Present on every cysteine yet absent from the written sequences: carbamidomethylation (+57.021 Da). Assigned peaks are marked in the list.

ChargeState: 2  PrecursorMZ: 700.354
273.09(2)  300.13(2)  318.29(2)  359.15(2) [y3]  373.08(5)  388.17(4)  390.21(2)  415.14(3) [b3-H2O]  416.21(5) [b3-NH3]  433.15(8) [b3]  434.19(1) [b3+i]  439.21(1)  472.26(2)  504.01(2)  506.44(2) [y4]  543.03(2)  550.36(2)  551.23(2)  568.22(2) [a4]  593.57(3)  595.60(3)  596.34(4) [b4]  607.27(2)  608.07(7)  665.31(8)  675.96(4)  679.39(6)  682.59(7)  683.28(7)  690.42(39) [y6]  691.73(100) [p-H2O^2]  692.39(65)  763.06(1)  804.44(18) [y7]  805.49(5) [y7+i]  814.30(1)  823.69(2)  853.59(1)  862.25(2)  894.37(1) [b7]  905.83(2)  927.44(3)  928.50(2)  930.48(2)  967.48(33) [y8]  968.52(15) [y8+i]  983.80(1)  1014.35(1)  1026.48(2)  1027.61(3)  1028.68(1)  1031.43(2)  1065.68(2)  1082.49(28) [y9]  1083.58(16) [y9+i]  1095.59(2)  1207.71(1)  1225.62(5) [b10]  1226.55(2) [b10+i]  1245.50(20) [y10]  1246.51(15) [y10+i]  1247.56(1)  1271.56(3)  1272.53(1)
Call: (+26)-KYDYNPSFAIR (fairly high)
Modified residues: an acetaldehyde adduct on the N-terminus; Calculated monoisotopic mass: 1398.6932 Da; Backbone bonds with an ion: 8 of 10; From protein: 5'-nucleotidase domain-containing protein 2 (NT5DC2, Q9H857); Protein positions: 109-119; Protein's organism: Homo sapiens; Stretches of unproven order: P6-S7, A9-I10

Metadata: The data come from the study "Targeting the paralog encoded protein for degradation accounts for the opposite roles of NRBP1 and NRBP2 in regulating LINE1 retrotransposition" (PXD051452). This sample is of Homo sapiens origin. The sample: strain: MCF-7; material: cells; extract: immunoprecipitate, in-gel trypsin digest. Cleavage enzyme: trypsin. Expect fragment mass errors of up to 0.5 m/z.